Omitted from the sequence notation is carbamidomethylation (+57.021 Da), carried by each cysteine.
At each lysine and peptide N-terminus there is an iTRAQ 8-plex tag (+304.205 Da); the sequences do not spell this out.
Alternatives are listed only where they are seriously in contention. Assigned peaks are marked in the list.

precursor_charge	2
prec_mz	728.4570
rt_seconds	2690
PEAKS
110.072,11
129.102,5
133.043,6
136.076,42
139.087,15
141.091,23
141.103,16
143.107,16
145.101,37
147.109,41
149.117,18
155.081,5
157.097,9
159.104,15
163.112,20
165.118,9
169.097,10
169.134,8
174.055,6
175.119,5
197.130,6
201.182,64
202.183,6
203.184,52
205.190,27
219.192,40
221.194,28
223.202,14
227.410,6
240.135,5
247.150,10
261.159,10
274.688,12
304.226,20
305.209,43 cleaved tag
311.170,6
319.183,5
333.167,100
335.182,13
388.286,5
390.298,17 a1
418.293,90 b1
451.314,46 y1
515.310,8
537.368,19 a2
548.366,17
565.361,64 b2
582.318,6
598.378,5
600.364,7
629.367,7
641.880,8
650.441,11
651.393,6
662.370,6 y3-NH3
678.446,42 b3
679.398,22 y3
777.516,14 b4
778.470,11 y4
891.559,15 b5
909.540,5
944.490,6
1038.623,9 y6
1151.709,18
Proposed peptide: LFLVNNK [0.95]
Chemical formula: C54[13C]14H114N16[15N]2O16
Theoretical neutral mass: 1454.9071 Da
Intensity explained: 32%
Source protein: Protein phosphatase 1 regulatory subunit 7 (PPP1R7, A0A8C2NH13)
Precursor neutral mass: 1454.899 Da
Order not fixed by the main ion series: none

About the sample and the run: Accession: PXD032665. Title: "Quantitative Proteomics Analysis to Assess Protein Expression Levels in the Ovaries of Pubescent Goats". Taxonomy: Capra hircus. Recorded for this sample: strain: Anhui white goat; material: ovary; itraq mix: prepubertal and pubertal ovaries. Proteolytic enzyme: trypsin. Spectra were acquired on Q Exactive HF.